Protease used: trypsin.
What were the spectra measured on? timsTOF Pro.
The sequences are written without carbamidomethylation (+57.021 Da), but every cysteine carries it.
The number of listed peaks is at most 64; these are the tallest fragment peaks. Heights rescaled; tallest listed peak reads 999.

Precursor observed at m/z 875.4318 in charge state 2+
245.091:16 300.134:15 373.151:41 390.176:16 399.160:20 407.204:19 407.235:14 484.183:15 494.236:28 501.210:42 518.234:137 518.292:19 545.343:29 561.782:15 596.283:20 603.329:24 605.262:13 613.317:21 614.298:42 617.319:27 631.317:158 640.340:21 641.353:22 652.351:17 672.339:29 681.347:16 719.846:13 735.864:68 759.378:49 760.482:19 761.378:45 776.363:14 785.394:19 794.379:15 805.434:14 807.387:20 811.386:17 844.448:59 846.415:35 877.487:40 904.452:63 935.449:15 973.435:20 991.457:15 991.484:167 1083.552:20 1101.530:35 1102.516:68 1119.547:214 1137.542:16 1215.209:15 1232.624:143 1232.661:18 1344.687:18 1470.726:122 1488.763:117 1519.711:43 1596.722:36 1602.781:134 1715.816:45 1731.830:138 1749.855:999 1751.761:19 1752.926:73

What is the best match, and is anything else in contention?
FNQQIQSTYQDHLK, secure, 99%

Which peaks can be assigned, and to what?
245.091 b2-NH3, 373.151 b3-NH3, 390.176 b3, 494.236 int. QDHL, 501.210 b4-NH3, 518.234 b4, 603.329 a5, 613.317 b5-H2O, 614.298 b5-NH3, 631.317 b5, 640.340 y5, 672.339 y11-NH3++, 735.864 y12-H2O++, 759.378 b6, 785.394 y6-H2O, 846.415 b7, 904.452 y7, 991.484 y8, 1101.530 y9-H2O, 1102.516 y9-NH3, 1119.547 y9, 1232.624 y10, 1470.726 y12-H2O, 1602.781 y13, 1749.855 prec